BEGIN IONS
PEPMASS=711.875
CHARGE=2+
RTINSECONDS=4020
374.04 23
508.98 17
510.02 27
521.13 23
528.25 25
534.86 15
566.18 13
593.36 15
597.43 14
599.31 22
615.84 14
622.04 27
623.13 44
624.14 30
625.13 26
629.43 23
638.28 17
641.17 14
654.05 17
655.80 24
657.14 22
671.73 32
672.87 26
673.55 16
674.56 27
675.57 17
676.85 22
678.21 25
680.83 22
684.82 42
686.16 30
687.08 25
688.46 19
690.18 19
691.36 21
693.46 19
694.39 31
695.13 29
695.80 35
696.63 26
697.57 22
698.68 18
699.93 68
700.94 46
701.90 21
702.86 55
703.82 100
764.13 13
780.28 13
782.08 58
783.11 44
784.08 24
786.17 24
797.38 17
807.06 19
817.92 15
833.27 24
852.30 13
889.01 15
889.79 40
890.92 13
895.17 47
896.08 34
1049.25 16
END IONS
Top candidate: ETLALLC[Carbamidomethyl]TFAQR
Probability: 0.90
Mods: carbamidomethylation on C7; Formula: C62H103N17O19S; Calculated monoisotopic mass: 1421.7337 Da; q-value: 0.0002
Fragment assignments:
374.04,y3
510.02,b5-H2O
521.13,y4
528.25,b5
622.04,y5
623.13,b6-H2O
641.17,b6
702.86,prec-H2O²⁺
782.08,y6
895.17,y7
896.08,y7 isotope
1049.25,b9

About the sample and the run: Proteins were digested with trypsin. Fragmentation was done with CID. Fragment tolerance: 0.5 m/z.